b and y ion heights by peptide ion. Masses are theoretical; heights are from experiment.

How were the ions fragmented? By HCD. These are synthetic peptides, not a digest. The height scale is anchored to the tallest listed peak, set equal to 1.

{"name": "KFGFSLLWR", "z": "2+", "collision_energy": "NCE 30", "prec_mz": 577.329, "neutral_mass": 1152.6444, "moz": [175.12, 276.17, 333.19, 361.20, 474.28, 480.26, 513.28, 567.29, 587.37, 674.40, 680.38, 793.46, 821.47, 878.49, 979.54, 1025.56], "relInt": [0.100, 0.110, 0.020, 0.050, 0.060, 0.020, 0.010, 0.010, 0.060, 0.240, 0.010, 0.030, 0.120, 1.000, 0.020, 0.930], "label": ["y1", "b2", "b3", "y2", "y3", "b4", "y8^2", "b5", "y4", "y5", "b6", "b7", "y6", "y7", "b8", "y8"]}

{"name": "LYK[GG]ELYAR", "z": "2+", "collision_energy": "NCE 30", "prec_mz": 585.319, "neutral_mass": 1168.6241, "moz": [175.12, 246.16, 277.15, 381.21, 409.22, 447.25, 519.29, 522.30, 528.78, 648.34, 651.35, 893.48, 1056.55], "relInt": [0.180, 0.140, 0.120, 0.130, 0.270, 0.310, 0.250, 0.310, 0.600, 0.070, 0.840, 1.000, 0.240], "label": ["y1", "y2", "b2", "b5^2", "y3", "y6^2", "b3", "y4", "y7^2", "b4", "y5", "y6", "y7"]}

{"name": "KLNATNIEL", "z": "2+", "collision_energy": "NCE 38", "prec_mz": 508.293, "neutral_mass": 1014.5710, "moz": [132.10, 242.19, 261.14, 356.23, 378.22, 427.27, 528.31, 589.32, 642.36, 755.44, 884.48], "relInt": [0.976, 0.048, 0.060, 0.133, 0.012, 0.193, 0.205, 0.036, 1.000, 0.349, 0.060], "label": ["y1", "b2", "y2", "b3", "b7^2", "b4", "b5", "y5", "b6", "b7", "b8"]}

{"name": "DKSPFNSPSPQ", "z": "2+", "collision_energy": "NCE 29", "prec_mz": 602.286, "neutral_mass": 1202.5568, "moz": [147.08, 244.13, 331.16, 428.21, 480.72, 515.25, 529.25, 575.28, 629.29, 689.33, 776.36, 873.41, 960.44], "relInt": [0.090, 1.000, 0.210, 0.160, 0.020, 0.160, 0.030, 0.050, 0.010, 0.110, 0.100, 0.110, 0.390], "label": ["y1", "y2", "y3", "y4", "b9^2", "y5", "b10^2", "b5", "y6", "b6", "y7", "y8", "y9"]}

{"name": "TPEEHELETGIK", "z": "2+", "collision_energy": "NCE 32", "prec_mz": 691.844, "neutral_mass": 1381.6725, "moz": [147.11, 199.11, 260.20, 317.22, 328.15, 418.27, 457.19, 463.75, 528.27, 547.31, 562.25, 592.79, 594.25, 641.32, 660.39, 723.29, 789.44, 836.38, 926.49, 965.42, 1055.54, 1123.49, 1184.58, 1236.57], "relInt": [0.510, 0.270, 0.090, 0.120, 0.150, 0.320, 0.140, 0.150, 0.140, 0.110, 0.050, 0.180, 0.040, 1.000, 0.120, 0.140, 0.320, 0.050, 0.420, 0.120, 0.270, 0.200, 0.230, 0.050], "label": ["y1", "b2", "y2", "y3", "b3", "y4", "b4", "y8^2", "y9^2", "y5", "b10^2", "y10^2", "b5", "y11^2", "y6", "b6", "y7", "b7", "y8", "b8", "y9", "b10", "y10", "b11"]}

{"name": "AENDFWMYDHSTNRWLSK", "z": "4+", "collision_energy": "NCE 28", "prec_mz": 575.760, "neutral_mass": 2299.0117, "moz": [147.11, 201.09, 234.14, 315.13, 376.87, 415.21, 430.16, 469.57, 496.27, 513.25, 533.31, 564.80, 577.23, 622.31, 624.29, 662.64, 689.63, 700.65, 703.84, 743.67, 769.36, 862.40, 935.94, 991.53, 993.45, 1128.59], "relInt": [0.080, 0.490, 0.060, 0.030, 0.020, 0.030, 0.050, 0.070, 0.040, 0.140, 0.010, 0.230, 0.010, 0.160, 0.160, 0.100, 0.030, 0.200, 0.600, 0.010, 1.000, 0.840, 0.360, 0.040, 0.130, 0.030], "label": ["y1", "b2", "y2", "b3", "y9^3", "y10^3", "b4", "y11^3", "y8^2", "y12^3", "y4", "y9^2", "b5", "y10^2", "y14^3", "y15^3", "b16^3", "y16^3", "y11^2", "y17^3", "y12^2", "y13^2", "y14^2", "y8", "y15^2", "y9"]}

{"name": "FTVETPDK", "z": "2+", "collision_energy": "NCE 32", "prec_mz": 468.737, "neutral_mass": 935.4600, "moz": [147.11, 249.12, 262.14, 344.68, 359.19, 460.24, 589.28, 688.35, 789.40], "relInt": [0.140, 0.250, 0.100, 0.020, 1.000, 0.420, 0.300, 0.660, 0.370], "label": ["y1", "b2", "y2", "y6^2", "y3", "y4", "y5", "y6", "y7"]}

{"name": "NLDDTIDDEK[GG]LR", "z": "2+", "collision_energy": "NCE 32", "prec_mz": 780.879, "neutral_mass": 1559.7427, "moz": [175.12, 228.13, 288.20, 343.16, 458.19, 530.34, 559.24, 659.38, 774.41, 889.44, 1002.52, 1103.57, 1218.60, 1333.62], "relInt": [0.160, 0.350, 0.080, 0.070, 0.040, 0.110, 0.090, 0.290, 0.360, 1.000, 0.540, 0.420, 0.410, 0.850], "label": ["y1", "b2", "y2", "b3", "b4", "y3", "b5", "y4", "y5", "y6", "y7", "y8", "y9", "y10"]}

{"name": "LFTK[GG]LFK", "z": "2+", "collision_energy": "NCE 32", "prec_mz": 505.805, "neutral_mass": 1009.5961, "moz": [147.11, 261.16, 294.18, 362.21, 375.73, 407.27, 449.26, 604.35, 649.40, 717.43, 750.45, 864.50, 897.52], "relInt": [0.150, 0.180, 0.160, 0.020, 0.020, 0.150, 0.060, 0.120, 0.160, 0.020, 1.000, 0.010, 0.420], "label": ["y1", "b2", "y2", "b3", "y5^2", "y3", "y6^2", "b4", "y4", "b5", "y5", "b6", "y6"]}